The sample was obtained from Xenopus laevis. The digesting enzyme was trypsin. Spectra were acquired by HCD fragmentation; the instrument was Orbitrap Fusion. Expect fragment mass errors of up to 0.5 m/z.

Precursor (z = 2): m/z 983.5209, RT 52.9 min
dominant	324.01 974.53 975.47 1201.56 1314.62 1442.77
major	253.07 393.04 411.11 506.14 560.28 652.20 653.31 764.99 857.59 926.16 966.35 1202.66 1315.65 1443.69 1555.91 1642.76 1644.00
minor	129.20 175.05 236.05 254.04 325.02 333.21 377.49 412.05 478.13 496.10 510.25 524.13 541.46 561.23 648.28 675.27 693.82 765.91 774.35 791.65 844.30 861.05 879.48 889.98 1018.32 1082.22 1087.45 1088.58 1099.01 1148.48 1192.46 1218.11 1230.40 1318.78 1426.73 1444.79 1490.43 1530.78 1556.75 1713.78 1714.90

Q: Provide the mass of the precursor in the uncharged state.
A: The calculation (m/z − 1.00728) × 2 returns 1965.027 Da.

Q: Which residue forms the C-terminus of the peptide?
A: Arginine, written R.

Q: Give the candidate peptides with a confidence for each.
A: {"DHASIQINIAEVDKVTGR": 0.99}

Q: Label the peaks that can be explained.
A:
y1: 175.05
b2: 253.07
b3: 324.01
y3: 333.21
b4-H2O: 393.04
b4: 411.11
a5: 496.10
b5-H2O: 506.14
b5: 524.13
y5: 560.28
y5 isotope: 561.23
b6: 652.20
y6: 675.27
y7: 774.35
y16 2+: 857.59
b8: 879.48
y17 2+: 926.16
y10: 1087.45
y10 isotope: 1088.58
b11: 1192.46
y11: 1201.56
y11 isotope: 1202.66
y12: 1314.62
y12 isotope: 1315.65
y13: 1442.77
y13 isotope: 1443.69
y14: 1555.91
y14 isotope: 1556.75
y15: 1642.76
y16: 1713.78
y16 isotope: 1714.90